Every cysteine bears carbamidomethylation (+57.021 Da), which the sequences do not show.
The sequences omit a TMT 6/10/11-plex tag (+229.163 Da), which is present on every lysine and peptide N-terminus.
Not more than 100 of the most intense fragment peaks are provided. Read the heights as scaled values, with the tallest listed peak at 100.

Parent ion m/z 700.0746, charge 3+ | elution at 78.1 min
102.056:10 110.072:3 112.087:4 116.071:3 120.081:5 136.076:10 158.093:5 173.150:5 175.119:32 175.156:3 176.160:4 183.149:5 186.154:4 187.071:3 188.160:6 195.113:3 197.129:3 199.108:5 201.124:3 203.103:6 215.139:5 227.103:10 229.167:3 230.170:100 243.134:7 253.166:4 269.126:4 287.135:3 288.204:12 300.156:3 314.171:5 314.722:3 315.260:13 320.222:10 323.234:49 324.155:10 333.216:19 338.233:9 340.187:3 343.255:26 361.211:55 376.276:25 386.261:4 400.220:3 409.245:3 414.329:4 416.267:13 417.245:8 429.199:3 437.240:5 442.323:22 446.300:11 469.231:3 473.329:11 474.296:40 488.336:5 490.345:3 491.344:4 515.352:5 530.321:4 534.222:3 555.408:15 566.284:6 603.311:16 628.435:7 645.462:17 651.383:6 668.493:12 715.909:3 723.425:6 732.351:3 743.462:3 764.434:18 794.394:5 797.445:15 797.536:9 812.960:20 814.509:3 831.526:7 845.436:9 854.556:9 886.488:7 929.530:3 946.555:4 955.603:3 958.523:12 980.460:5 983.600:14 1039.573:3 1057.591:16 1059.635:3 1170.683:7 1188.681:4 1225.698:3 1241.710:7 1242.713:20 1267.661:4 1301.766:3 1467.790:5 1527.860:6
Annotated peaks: [(376.276, "y1 +K"), (645.462, "y3 +LR"), (323.234, "y3++"), (831.526, "y5 +AD"), (416.267, "y5++"), (946.555, "y6 +D"), (1059.635, "y7 +L"), (530.321, "y7++"), (1188.681, "y8 +E"), (1301.766, "y9 +I"), (651.383, "y9++"), (715.909, "y10++ +E"), (1527.860, "y11 +P"), (764.434, "y11++"), (812.960, "y12++ +P"), (361.211, "b1 +M"), (474.296, "b2 +L"), (797.445, "b5 +PPE"), (1039.573, "b7 +IE"), (515.352, "y2-NH3"), (628.435, "y3-NH3"), (314.722, "y3-NH3++"), (743.462, "y4-NH3"), (929.530, "y6-NH3"), (333.216, "a1"), (446.300, "a2"), (300.156, "internal LDA"), (324.155, "internal PPE"), (340.187, "internal PEI"), (429.199, "internal ELDA"), (437.240, "internal LPPE"), (469.231, "internal PEIE"), (566.284, "internal PPEIE"), (102.056, "immonium E"), (112.087, "immonium R-NH3"), (230.170, "intact tag")]
Plausible peptides: {"MLPPEIELDADLRK": 0.99}
Modifications: only the fixed ones; Chemical formula: C88[13C]8H162N20[15N]2O27S; Calculated monoisotopic mass: 2097.1910 Da; Precursor error: +5.2 ppm; Backbone bonds with an ion: 11 of 13; From protein: Titin (Ttn, A2ASS6); Position in protein: 23644-23657; Taxon: Mus musculus; Observed mass: 2097.202 Da
Probably co-isolated: LVILEGELER, 2+, precursor 700.43. Ions: y1 175.119, y3 417.245, b2 442.323, b3 555.408, y5 603.311, b4 668.493, y6 732.351, b5 797.536, y7 845.436, b6 854.556, y8 958.523, b7 983.600, y9 1057.591

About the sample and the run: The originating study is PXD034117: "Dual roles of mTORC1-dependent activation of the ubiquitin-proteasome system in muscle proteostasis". The sample is from Mus musculus. Conditions of this sample: material: skeletal muscle. Digestion of the proteins employed trypsin. Acquired on Q Exactive HF.